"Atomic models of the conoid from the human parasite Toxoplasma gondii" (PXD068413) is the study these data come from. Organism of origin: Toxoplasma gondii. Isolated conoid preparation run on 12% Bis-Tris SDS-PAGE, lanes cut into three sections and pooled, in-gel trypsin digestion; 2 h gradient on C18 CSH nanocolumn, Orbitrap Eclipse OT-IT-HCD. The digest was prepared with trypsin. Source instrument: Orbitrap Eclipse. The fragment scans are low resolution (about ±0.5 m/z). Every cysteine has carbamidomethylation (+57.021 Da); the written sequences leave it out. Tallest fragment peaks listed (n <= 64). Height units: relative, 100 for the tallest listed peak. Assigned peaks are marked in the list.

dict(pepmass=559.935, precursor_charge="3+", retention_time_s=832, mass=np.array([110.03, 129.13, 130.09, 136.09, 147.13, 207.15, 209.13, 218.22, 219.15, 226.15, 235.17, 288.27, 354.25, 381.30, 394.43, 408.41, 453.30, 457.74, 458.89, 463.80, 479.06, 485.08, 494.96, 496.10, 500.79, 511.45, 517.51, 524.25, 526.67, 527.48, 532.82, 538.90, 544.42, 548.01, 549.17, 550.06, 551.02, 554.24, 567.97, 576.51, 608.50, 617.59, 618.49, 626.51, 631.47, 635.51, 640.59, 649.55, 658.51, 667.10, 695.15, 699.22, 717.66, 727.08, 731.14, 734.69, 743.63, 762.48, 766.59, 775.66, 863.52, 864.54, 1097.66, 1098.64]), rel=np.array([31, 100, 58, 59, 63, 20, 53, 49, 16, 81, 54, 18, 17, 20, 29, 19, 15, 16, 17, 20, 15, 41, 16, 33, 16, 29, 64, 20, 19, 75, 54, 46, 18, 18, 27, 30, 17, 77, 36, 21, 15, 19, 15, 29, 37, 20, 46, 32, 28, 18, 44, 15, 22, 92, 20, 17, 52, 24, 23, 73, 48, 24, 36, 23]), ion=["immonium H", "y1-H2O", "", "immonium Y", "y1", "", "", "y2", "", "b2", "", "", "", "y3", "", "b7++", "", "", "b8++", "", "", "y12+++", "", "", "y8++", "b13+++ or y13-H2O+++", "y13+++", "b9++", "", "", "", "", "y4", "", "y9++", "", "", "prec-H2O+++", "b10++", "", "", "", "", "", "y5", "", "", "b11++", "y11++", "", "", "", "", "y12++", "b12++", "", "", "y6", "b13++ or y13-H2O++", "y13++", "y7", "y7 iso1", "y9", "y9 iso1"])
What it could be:
- KPHAM(ox)PHTMSYYAK | 99%
Modifications: oxidation on M5; Theoretical neutral mass: 1676.7803 Da; Explained intensity: 56%; Backbone bonds with an ion: 12 of 13; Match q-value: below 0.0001; Protein match: Phosphate carrier, putative (TGME49_278990, A0A125YTR3); Taxon: Toxoplasma gondii; Measured neutral mass: 1676.783 Da